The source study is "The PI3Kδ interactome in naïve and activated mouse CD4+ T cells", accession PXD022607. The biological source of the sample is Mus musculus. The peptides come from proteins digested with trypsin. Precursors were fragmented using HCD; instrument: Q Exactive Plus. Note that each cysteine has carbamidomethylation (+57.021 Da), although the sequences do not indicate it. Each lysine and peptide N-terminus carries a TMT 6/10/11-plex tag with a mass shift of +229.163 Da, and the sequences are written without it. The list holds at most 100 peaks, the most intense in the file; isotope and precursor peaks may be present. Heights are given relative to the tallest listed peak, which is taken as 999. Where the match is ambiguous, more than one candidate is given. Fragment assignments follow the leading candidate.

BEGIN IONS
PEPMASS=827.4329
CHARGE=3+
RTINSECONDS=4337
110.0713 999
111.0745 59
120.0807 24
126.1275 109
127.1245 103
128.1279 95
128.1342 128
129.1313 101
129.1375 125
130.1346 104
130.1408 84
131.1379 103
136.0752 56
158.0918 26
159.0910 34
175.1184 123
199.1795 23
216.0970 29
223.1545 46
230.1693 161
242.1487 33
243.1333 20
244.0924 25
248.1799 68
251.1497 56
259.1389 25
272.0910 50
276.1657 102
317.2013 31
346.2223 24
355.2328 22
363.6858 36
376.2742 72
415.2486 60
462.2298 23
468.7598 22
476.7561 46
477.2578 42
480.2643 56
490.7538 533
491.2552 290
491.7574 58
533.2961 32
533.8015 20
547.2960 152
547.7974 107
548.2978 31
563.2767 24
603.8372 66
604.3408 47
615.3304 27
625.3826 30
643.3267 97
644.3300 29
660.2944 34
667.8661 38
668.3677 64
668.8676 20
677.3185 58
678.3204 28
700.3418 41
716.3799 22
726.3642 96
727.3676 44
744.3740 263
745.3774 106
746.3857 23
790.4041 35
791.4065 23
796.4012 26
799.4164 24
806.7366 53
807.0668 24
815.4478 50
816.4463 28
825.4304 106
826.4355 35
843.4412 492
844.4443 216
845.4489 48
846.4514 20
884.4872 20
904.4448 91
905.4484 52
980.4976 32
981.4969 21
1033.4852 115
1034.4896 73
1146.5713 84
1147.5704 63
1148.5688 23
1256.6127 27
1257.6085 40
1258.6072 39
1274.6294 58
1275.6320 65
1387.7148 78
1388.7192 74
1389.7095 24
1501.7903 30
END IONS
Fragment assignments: 175.1184 [y(1)], 276.1657 [y(2)], 462.2298 [y(4)], 563.2767 [y(5)], 677.3185 [y(6)], 790.4041 [y(7)], 904.4448 [y(8)], 1033.4852 [y(9)], 1146.5713 [y(10)], 1274.6294 [y(11)], 1387.7148 [y(12)], 317.2013 [b(1)], 480.2643 [b(2)], 643.3267 [b(3)], 744.3740 [b(4)], 843.4412 [b(5)], 980.4976 [b(6)], 490.7538 [b(6)²⁺], 547.2960 [b(7)²⁺], 603.8372 [b(8)²⁺], 667.8661 [b(9)²⁺], 158.0918 [y(1)-NH3], 259.1389 [y(2)-NH3], 660.2944 [y(6)-NH3], 1256.6127 [y(11)-H2O], 1257.6085 [y(11)-NH3], 726.3642 [b(4)-H2O], 825.4304 [b(5)-H2O], 615.3304 [a(3)], 716.3799 [a(4)], 815.4478 [a(5)], 216.0970 [int NT], 223.1545 [int HL-CO], 242.1487 [int LQ], 243.1333 [int LE], 244.0924 [int EN], 251.1497 [int HL], 355.2328 [int LLQ], 110.0713 [immonium H], 136.0752 [immonium Y], 230.1693 [whole tag], 126.1275 [reporter], 127.1245 [reporter], 128.1279 [reporter], 128.1342 [reporter], 129.1313 [reporter], 129.1375 [reporter], 130.1346 [reporter], 130.1408 [reporter], 131.1379 [reporter], 111.0745 [immonium H iso1], 491.2552 [b(6)²⁺ iso1], 491.7574 [b(6)²⁺ iso2], 547.7974 [b(7)²⁺ iso1], 548.2978 [b(7)²⁺ iso2], 604.3408 [b(8)²⁺ iso1], 644.3300 [b(3) iso1], 678.3204 [y(6) iso1], 727.3676 [b(4)-H2O iso1], 745.3774 [b(4) iso1], 746.3857 [b(4) iso2], 791.4065 [y(7) iso1], 816.4463 [a(5) iso1], 826.4355 [b(5)-H2O iso1], 844.4443 [b(5) iso1], 845.4489 [b(5) iso2], 846.4514 [b(5) iso3], 905.4484 [y(8) iso1], 981.4969 [b(6) iso1], 1034.4896 [y(9) iso1], 1147.5704 [y(10) iso1], 1148.5688 [y(10) iso2], 1258.6072 [y(11)-NH3 iso1], 1275.6320 [y(11) iso1], 1388.7192 [y(12) iso1]
Match: SYYTVHLLQLENINTGETR, high
Elemental formula: C107[13C]4H175N28[15N]O35
Calculated mass: 2479.2910 Da
Intensity explained: 89%
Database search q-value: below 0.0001
Protein: Tyrosine-protein phosphatase non-receptor type 2 (Ptpn2, Q06180)
Species: Mus musculus
Stretches of unproven order: G16-E17